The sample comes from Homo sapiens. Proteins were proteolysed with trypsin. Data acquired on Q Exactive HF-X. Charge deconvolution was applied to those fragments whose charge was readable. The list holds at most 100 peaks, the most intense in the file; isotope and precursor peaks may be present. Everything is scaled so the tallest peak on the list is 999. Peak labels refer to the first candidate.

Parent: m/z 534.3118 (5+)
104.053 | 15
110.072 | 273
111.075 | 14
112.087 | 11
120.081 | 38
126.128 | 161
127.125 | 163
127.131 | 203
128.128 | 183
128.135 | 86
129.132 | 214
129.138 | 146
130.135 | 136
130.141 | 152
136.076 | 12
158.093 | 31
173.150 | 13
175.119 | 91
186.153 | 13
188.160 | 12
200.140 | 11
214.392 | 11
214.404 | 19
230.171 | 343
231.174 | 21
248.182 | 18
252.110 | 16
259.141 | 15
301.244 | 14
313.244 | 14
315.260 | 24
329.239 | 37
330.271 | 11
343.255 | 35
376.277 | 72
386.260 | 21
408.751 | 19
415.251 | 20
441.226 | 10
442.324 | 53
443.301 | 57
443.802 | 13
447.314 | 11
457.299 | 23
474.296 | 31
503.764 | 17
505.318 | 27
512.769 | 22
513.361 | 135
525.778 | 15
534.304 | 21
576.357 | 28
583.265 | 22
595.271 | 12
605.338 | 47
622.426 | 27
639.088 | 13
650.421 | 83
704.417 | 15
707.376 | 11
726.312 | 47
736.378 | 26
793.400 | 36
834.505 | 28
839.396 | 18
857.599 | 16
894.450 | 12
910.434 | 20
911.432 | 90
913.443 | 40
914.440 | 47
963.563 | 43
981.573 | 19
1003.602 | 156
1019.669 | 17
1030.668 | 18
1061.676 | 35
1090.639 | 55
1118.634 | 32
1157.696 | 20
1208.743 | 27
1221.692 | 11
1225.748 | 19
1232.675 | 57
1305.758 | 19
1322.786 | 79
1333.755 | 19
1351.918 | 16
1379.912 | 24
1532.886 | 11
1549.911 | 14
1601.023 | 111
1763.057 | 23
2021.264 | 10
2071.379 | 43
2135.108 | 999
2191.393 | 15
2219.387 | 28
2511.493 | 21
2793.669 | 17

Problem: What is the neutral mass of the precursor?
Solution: The expression (m/z − 1.00728) × 5 evaluates to 2666.523 Da.

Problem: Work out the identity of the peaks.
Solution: 376.277 = y1, 505.318 = y2, 576.357 = y3, 704.417 = y4, 1061.676 = y5, 1208.743 = y6, 1322.786 = y7, 1549.911 = y9, 329.239 = b1, 442.324 = b2, 513.361 = b3, 650.421 = b4, 834.505 = b6, 981.573 = b7, 1118.634 = b8, 1232.675 = b9, 1305.758 = y7-NH3, 1532.886 = y9-NH3, 408.751 = b6-H2O++, 963.563 = b7-H2O, 301.244 = a1, 622.426 = a4, 1090.639 = a8, 583.265 = int(PSFHN), 110.072 = imm H, 120.081 = imm F, 230.171 = intact tag, 126.128 = reporter, 127.125 = reporter, 127.131 = reporter, 128.128 = reporter, 128.135 = reporter, 129.132 = reporter, 129.138 = reporter, 130.135 = reporter, 130.141 = reporter, 111.075 = imm H 13C, 231.174 = intact tag 13C

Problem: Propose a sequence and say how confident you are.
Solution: [TMT6plex]-VIAHPSFHNINFK[TMT6plex]QAEK[TMT6plex] (almost certain, 99%)

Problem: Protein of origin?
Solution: Transcription elongation factor SPT6 (SUPT6H, Q7KZ85), residues 1329 to 1345.